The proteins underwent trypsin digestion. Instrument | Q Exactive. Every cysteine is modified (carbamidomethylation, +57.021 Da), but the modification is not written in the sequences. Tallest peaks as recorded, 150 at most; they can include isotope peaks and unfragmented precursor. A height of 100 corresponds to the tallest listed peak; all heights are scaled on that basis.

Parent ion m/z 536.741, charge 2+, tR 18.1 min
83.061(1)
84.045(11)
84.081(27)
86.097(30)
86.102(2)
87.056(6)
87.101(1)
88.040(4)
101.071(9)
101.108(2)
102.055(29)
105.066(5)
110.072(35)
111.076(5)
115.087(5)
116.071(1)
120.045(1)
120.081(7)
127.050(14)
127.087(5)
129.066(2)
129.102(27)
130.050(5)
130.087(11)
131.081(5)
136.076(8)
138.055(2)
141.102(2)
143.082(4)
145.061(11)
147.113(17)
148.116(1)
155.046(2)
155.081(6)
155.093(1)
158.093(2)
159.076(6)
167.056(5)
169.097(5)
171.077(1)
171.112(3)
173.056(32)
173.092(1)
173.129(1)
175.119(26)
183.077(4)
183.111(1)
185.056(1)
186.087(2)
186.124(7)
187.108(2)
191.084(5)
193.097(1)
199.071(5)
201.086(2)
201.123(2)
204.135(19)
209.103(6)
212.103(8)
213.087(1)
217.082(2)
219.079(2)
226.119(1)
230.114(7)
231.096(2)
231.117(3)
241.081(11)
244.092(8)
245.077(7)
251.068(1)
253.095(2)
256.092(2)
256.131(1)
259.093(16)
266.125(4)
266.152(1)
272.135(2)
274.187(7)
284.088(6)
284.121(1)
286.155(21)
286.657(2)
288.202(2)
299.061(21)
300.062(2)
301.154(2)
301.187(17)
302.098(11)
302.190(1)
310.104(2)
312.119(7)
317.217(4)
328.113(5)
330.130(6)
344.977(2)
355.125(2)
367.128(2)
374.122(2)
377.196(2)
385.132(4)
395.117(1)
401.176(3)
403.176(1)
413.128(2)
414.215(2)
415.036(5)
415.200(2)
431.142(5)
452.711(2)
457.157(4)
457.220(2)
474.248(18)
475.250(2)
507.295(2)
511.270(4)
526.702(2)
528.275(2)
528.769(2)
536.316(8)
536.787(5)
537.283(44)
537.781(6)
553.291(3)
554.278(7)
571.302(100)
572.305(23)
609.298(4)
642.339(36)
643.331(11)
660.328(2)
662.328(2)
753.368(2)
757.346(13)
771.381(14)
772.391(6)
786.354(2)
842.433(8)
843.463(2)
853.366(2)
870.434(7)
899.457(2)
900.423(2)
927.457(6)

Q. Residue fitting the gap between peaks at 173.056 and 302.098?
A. Difference 129.042, in line with glutamate (E) (residue mass 129.043).

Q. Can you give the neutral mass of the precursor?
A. (m/z − 1.00728) × 2 = 1071.467 Da.

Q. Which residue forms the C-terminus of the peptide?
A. Arginine (R)

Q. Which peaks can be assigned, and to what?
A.
Imm-E-H2O: 84.045
Imm-D: 88.040
Imm-E: 102.055
a2: 145.061
b2-H2O: 155.046
y1-NH3: 158.093
b2: 173.056
y1: 175.119
internal APP: 266.152
b3-H2O: 284.088
y5(2+): 286.155
y5(2+)+i: 286.657
b3: 302.098
internal EEA-H2O: 312.119
internal EEA: 330.130
internal DEE: 374.122
y3: 377.196
b4-H2O: 413.128
b4: 431.142
y4-NH3: 457.220
y4: 474.248
y4+i: 475.250
y5-NH3: 554.278
y5: 571.302
y5+i: 572.305
y6: 642.339
y7-H2O: 753.368
y7: 771.381
y7+i: 772.391
y8: 900.423

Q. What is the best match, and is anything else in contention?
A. GDEEAPPAMR [almost certain, 99%]

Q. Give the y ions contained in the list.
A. y1, y3, y4, y5, y6, y7 and y8.

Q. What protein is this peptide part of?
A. RibD domain protein (MXAN_6138, Q1CZA3), residues 61 to 70; the same sequence is also encoded elsewhere (other genes: 1).